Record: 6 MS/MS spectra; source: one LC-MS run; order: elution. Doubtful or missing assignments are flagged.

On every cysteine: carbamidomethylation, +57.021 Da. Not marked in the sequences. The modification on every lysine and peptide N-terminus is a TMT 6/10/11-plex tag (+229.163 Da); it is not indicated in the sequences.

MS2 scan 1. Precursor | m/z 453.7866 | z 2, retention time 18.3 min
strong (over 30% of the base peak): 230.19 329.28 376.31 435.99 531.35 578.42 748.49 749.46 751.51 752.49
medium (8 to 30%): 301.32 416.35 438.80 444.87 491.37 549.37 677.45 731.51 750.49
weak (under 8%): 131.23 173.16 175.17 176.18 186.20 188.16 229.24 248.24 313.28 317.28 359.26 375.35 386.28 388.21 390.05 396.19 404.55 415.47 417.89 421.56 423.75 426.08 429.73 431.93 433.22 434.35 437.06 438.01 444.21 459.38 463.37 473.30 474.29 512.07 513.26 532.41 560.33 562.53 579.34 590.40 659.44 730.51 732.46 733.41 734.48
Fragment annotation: no ion series assigned
Suggested sequence: none found

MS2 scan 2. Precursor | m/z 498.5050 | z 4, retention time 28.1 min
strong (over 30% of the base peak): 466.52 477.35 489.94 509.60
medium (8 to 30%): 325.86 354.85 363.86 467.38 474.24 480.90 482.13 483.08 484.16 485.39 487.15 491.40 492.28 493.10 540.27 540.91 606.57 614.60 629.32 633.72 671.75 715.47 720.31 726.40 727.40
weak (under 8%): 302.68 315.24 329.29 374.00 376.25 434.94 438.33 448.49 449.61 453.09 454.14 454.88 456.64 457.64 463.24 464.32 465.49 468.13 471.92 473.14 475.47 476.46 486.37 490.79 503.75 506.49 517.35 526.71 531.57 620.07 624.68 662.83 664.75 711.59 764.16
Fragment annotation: y4 492.28, y5 629.32, y6 726.40, y6²⁺ 363.86, y10²⁺ 614.60, y11²⁺ 671.75, y12³⁺ 477.35, y13³⁺ 509.60, b1 329.29, b2 466.52, b4²⁺ 325.86, b8²⁺ 540.27, b9²⁺ 633.72, y4-H2O 474.24, a2 438.33, b2+i 467.38, y6+i 727.40
Suggested sequence: VHPSNSEVWPHSTER (95%)
Theoretical neutral mass: 1989.9860 Da
Organism: Homo sapiens

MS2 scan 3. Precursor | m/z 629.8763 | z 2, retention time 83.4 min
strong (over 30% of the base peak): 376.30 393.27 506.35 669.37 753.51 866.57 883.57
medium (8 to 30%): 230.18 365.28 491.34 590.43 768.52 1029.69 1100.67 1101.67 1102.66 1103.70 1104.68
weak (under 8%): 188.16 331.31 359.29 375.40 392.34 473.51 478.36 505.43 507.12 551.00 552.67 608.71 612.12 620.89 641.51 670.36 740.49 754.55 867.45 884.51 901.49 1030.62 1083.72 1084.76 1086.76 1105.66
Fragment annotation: no ion series assigned
Suggested sequence: none found

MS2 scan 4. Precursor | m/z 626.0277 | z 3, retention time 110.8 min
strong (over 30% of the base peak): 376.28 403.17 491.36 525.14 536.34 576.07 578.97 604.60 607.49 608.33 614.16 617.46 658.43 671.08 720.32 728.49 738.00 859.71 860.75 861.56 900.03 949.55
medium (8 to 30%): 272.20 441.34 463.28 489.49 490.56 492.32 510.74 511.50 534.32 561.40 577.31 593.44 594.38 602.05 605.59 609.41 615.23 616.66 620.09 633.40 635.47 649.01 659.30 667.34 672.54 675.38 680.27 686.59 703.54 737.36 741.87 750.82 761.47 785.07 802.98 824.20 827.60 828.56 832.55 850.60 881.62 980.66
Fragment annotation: no ion series assigned
Suggested sequence: no peptide assigned

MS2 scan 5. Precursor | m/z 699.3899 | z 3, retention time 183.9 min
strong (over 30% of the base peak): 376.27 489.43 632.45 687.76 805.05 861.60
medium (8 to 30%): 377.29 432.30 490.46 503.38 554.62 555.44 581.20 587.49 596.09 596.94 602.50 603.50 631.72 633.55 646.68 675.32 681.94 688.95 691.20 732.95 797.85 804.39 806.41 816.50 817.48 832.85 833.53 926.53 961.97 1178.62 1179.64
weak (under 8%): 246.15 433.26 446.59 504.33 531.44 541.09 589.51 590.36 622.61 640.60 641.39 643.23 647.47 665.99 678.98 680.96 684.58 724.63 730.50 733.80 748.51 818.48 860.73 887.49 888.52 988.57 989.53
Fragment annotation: no ion series assigned
Suggested sequence: none found

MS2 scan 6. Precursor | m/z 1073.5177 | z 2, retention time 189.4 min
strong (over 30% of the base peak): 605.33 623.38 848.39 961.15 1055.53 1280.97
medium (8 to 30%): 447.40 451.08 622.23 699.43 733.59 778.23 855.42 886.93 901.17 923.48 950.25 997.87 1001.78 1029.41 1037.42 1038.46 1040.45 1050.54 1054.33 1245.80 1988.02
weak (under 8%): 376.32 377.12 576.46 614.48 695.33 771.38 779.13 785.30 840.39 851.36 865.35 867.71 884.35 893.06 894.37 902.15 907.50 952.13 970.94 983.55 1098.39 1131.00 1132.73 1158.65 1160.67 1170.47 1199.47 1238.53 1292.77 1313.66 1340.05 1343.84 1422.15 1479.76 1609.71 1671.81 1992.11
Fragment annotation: no ion series assigned
Suggested sequence: no peptide assigned

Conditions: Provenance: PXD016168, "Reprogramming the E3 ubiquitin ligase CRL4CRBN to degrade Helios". Species sampled: Homo sapiens. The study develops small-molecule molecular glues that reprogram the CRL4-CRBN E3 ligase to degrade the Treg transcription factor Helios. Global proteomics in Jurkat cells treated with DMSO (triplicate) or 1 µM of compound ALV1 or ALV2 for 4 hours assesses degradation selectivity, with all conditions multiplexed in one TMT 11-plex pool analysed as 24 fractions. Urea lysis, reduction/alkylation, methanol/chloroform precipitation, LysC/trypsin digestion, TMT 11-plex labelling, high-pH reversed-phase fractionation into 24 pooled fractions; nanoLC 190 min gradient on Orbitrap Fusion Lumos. Recorded for this sample: run type: fraction series; strain: Jurkat; material: cells; health: T-cell acute lymphoblastic leukemia cell line; time: 4 hours; tmt channels: vehicle (DMSO) x3, ALV1 1 µM, ALV2 1 µM; fraction: 23. The protease used was trypsin. Data were collected with CID fragmentation on Orbitrap Fusion Lumos. Fragments were measured at unit resolution, so match them within 0.5 m/z.